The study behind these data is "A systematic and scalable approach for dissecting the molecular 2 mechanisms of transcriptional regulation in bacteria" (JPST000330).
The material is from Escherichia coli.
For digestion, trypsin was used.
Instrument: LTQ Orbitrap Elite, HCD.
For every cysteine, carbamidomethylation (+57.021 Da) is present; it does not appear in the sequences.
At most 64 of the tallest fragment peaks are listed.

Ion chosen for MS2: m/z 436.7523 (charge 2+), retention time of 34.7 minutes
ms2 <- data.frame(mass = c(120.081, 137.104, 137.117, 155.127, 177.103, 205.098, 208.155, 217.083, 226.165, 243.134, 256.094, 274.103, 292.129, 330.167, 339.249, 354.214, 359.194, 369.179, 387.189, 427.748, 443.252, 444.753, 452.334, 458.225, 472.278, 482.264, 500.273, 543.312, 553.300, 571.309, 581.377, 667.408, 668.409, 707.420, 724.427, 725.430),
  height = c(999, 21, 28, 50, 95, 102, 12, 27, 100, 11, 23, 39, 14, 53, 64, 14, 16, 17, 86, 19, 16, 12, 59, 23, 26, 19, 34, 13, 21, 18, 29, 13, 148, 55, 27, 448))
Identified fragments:
| m/z | ion |
|---|---|
| 155.127 | y1 |
| 226.165 | y2 |
| 339.249 | y3 |
| 452.334 | y4 |
| 581.377 | y5 |
| 668.409 | y6 |
| 725.430 | y7 |
| 205.098 | b2 |
| 292.129 | b3 |
| 137.117 | y1-H2O |
| 208.155 | y2-H2O |
| 707.420 | y7-H2O |
| 354.214 | y7-H2O++ |
| 177.103 | a2 |
| 427.748 | prec-H2O++ |
| 217.083 | internal-SE |
| 243.134 | internal-EL |
| 256.094 | internal-GSE-H2O |
| 274.103 | internal-GSE |
| 330.167 | internal-SEL |
| 387.189 | internal-GSEL |
| 443.252 | internal-SELL |
| 120.081 | immonium F |
Sequences that fit: {"FGSELLAK[Label:13C(6)15N(2)]": "99%"}
Modified residues: a heavy SILAC label on K8 | Chemical formula: C34[13C]6H65N7[15N]2O12 | Monoisotopic mass: 871.4895 Da | Intensity explained: 91% | Bond coverage: 7 of 7 | Residues whose order the peaks leave open: none